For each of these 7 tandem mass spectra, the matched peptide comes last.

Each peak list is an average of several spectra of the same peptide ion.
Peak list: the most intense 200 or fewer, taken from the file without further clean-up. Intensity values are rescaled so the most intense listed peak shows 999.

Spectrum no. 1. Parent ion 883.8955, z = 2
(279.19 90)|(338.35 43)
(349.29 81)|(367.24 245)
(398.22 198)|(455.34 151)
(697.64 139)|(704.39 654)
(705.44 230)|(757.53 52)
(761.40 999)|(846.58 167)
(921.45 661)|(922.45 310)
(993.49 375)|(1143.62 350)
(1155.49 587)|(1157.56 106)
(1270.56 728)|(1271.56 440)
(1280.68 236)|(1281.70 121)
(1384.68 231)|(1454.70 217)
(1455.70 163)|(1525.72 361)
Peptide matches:
* LQAALDYAC[Carbamidomethyl]GPGGADC[Carbamidomethyl]K - fairly high
Ions assigned:
y7: 704.39
y8: 761.40
y9: 921.45
y11: 1155.49
y12: 1270.56
y14: 1454.70
y15: 1525.72
b8: 846.58
b4-NH3: 367.24
b7-H2O: 757.53
b11-NH3: 1143.62
y7 M+1: 705.44
y9 M+1: 922.45
y12 M+1: 1271.56
y14 M+1: 1455.70

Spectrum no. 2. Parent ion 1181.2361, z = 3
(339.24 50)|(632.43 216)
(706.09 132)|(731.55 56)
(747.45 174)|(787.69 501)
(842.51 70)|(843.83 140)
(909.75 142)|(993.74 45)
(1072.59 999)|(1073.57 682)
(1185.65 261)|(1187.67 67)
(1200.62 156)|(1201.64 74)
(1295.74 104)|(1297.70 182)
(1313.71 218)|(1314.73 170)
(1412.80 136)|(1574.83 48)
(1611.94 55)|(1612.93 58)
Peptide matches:
* MILGTHTSDNEPNYLMLAQVQLPLDDAEADAR - fairly high
Ions assigned:
y6: 632.43
y7: 747.45
y10: 1072.59
y11: 1185.65
y12: 1313.71
y13: 1412.80
y15: 1611.94
b13++: 706.09
b14++: 787.69
b15++: 843.83
b16++: 909.75
y12-H2O: 1295.74
y10 M+1: 1073.57
y12 M+1: 1314.73
y15 M+1: 1612.93

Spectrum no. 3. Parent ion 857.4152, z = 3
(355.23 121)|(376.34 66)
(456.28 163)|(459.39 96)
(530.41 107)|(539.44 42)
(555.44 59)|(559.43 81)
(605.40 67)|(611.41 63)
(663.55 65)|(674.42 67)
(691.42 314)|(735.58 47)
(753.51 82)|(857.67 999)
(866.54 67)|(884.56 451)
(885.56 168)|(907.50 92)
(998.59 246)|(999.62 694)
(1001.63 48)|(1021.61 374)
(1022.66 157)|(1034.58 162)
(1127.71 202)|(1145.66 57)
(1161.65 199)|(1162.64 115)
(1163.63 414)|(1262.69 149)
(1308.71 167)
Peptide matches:
* QRNEYPFVEVFYNPEQAASPGK - fairly high
Ions assigned:
y5: 459.39
y6: 530.41
y9: 884.56
y10: 998.59
y11: 1161.65
y12: 1308.71
b5: 691.42
b8: 1034.58
b9: 1163.63
b10: 1262.69
y9-H2O: 866.54
b5-NH3: 674.42
b9-H2O: 1145.66
a7: 907.50
y9 M+1: 885.56
y11 M+1: 1162.64

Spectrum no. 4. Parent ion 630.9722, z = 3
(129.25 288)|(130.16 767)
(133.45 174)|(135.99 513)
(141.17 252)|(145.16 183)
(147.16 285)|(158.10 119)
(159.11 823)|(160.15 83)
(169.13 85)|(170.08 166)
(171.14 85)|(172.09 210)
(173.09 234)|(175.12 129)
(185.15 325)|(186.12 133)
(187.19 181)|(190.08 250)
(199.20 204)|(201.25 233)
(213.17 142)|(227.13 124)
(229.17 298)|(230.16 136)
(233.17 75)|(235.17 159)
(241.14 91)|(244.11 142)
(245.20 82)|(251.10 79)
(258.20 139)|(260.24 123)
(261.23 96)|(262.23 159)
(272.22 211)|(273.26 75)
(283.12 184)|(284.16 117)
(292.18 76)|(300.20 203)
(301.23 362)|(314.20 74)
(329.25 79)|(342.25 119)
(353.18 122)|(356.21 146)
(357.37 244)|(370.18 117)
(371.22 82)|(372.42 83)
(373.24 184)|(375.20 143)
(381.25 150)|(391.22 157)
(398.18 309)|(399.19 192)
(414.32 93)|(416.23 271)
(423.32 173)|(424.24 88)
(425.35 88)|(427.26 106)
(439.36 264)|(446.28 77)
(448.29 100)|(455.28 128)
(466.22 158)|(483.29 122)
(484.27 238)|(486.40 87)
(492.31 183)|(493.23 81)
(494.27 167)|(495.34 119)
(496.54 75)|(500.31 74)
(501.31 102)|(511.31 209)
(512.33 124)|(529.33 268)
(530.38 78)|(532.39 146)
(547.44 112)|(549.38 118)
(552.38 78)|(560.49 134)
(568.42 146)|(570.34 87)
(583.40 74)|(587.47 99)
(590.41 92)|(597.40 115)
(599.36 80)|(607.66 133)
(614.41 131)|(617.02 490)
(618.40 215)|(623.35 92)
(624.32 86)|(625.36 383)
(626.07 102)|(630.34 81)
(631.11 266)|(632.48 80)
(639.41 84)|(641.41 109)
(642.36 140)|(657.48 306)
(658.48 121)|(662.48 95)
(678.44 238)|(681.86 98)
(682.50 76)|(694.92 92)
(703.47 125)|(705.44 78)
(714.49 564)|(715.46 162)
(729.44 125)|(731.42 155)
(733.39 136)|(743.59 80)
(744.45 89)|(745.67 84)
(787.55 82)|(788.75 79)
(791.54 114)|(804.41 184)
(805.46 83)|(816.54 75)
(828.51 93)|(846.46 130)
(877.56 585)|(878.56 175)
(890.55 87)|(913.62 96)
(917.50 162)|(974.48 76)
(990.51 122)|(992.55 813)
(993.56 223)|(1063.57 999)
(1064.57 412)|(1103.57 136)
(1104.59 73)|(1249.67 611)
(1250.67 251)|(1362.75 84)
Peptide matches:
* N[Deamidated]GQDLIWADYGPHYIK - fairly high
* NGQ[Deamidated]DLIWADYGPHYIK - very low
Same sequence; the site is what is uncertain.
Ions assigned (top candidate):
y1: 147.16
y2: 260.24
y3: 423.32
y4: 560.49
y5: 657.48
y5++: 329.25
y6: 714.49
y7: 877.56
y8: 992.55
y9: 1063.57
y9++: 532.39
y10: 1249.67
y11: 1362.75
y11++: 681.86
b2: 173.09
b3: 301.23
b4: 416.23
b5: 529.33
b6: 642.36
b7: 828.51
b14++: 816.54
y1-NH3: 130.16
y5-H2O: 639.41
y8-H2O: 974.48
b4-H2O: 398.18
b5-H2O: 511.31
a2: 145.16
Y immonium: 135.99
W immonium: 159.11
b5 M+1: 530.38
y5 M+1: 658.48
y6 M+1: 715.46
y7 M+1: 878.56
y8 M+1: 993.56
y9 M+1: 1064.57
y10 M+1: 1250.67

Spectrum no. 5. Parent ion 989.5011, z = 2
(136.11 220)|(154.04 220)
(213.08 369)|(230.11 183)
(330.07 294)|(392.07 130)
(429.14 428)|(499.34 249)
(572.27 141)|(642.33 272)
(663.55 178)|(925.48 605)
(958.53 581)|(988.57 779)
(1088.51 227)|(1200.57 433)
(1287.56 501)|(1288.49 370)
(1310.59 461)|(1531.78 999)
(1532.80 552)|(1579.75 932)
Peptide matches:
* LVSM[Oxidation]PFSLETQSANNPVK - fairly high
Ions assigned:
y6: 642.33
y9: 958.53
y11: 1200.57
y12: 1287.56
y14: 1531.78
b2: 213.08
b4-H2O: 429.14
y12 M+1: 1288.49
y14 M+1: 1532.80

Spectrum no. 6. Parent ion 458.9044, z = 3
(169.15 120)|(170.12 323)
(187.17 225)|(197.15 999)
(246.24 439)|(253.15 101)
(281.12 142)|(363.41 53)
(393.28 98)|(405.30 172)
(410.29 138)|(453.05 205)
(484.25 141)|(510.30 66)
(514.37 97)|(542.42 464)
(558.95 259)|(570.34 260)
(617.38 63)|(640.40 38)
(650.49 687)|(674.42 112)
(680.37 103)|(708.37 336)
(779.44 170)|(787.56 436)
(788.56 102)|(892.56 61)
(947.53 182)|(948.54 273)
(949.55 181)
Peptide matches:
* QLWC[Carbamidomethyl]HALGYVK - fairly high
Ions assigned:
y2: 246.24
y6: 650.49
y7: 787.56
y8: 947.53
b5++: 363.41
b3-H2O: 410.29
b4-H2O: 570.34
b6-NH3: 779.44
b7-NH3: 892.56
b8-H2O: 948.54
prec-H2O+++: 453.05
y7 M+1: 788.56
b8-H2O M+1: 949.55

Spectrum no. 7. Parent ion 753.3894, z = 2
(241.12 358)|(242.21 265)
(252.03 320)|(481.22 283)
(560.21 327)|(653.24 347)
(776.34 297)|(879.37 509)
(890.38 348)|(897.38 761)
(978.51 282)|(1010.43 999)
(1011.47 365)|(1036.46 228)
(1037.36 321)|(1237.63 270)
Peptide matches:
* MHAQNAIMLHVLGA - fairly high
Ions assigned:
y12: 1237.63
b6: 653.24
b8: 897.38
b9: 1010.43
b8-H2O: 879.37
a2: 241.12
b9 M+1: 1011.47

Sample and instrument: Sample: Zea mays. Fragmentation = HCD. Expect fragment mass errors of up to 0.5 m/z.